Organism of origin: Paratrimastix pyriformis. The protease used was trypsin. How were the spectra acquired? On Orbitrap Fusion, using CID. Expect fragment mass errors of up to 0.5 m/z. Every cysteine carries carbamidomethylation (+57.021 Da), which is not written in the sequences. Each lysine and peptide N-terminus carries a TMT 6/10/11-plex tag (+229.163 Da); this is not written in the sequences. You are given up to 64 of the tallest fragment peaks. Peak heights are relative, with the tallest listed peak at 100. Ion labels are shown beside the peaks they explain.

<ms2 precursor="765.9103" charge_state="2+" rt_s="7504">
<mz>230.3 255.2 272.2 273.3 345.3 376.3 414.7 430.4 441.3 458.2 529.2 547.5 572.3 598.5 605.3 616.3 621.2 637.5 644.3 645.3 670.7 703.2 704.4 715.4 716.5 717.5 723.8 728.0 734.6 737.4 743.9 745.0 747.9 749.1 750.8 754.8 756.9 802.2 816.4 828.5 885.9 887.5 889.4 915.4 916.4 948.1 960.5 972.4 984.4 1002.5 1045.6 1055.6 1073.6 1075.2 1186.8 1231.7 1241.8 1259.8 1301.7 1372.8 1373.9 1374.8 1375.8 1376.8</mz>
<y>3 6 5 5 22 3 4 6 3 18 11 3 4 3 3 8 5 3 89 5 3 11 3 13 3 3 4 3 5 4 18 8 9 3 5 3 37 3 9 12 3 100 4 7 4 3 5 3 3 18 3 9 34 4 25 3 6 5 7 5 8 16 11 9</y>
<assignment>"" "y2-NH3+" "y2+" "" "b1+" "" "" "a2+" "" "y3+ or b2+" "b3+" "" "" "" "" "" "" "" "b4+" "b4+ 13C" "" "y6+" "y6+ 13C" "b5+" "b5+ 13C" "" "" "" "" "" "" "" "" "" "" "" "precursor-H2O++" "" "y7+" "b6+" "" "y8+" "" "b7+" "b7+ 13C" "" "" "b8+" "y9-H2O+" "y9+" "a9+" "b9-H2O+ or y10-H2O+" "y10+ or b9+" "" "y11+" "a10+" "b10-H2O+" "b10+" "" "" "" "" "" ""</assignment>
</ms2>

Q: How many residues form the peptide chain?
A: 12 amino acid residues.

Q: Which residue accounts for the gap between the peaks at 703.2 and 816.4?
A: The match is leucine or isoleucine (L/I): gap 113.2, residue mass 113.1.

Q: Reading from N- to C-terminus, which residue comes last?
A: Arginine [R].

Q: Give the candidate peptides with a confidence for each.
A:
* DLADALSGTWPR: 0.99

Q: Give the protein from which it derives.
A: EF-hand domain-containing protein (PAPYR_5839, A0ABQ8UKG3), residues 415 to 426.

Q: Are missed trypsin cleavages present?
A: The peptide contains none.

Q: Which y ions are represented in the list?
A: y2, y6, y7, y8, y9 and y11.